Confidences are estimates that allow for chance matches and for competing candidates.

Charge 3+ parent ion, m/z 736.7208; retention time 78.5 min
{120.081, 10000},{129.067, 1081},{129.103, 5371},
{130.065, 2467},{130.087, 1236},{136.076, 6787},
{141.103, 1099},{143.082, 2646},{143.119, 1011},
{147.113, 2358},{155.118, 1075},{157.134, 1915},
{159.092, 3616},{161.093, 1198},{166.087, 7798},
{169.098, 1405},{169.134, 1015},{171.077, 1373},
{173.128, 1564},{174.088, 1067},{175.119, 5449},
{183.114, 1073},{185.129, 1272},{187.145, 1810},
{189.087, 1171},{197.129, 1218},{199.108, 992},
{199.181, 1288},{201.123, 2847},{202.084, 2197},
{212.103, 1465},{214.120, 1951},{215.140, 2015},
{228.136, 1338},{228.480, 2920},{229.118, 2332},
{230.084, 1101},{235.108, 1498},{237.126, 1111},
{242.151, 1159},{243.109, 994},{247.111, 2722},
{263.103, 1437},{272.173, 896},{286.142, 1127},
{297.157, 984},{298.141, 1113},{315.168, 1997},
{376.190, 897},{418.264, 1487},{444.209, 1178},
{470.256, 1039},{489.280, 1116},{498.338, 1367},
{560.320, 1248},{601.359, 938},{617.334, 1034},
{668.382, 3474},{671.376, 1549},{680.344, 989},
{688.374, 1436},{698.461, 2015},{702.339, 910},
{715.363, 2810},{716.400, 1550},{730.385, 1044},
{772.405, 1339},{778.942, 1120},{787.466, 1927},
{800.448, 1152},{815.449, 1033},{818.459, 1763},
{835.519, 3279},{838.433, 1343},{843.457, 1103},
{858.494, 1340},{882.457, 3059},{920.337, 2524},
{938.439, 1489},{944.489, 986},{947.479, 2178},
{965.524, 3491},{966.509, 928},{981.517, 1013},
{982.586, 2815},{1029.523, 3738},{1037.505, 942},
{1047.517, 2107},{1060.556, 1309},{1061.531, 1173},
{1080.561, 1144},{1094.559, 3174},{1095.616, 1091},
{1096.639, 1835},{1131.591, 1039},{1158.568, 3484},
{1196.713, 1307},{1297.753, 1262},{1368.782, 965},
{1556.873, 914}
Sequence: VM[Oxidation]YNQSTATTLFHSLPLLR
Est. probability: 99%
PTMs: oxidation on M2; Molecular formula: C99H158N26O29S; Theoretical neutral mass: 2207.1409 Da; Intensity explained: 23%; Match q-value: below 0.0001; Measured neutral mass: 2207.141 Da; Order not fixed by the main ion series: V1-M2, Y3-Q5, S6-T7, T10-L11, S14-L15, P16-L18
Assignments: 120.081 imm. F, 136.076 imm. Y, 175.119 y1, 183.114 b2-CH4SO, 247.111 b2, 418.264 y7²⁺, 498.338 y4, 698.461 y6, 778.942 y14²⁺, 835.519 y7, 981.517 y17²⁺, 982.586 y8, 1196.713 y10, 1297.753 y11, 1368.782 y12, 1556.873 y14

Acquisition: Biological source: Homo sapiens. The sample: strain: HEK-293T; material: nuclear extract; extract: mNeonGreen-Trap immunoprecipitation. Proteolysis was carried out with trypsin. Fragmentation by HCD; spectra measured on Orbitrap Exploris 480.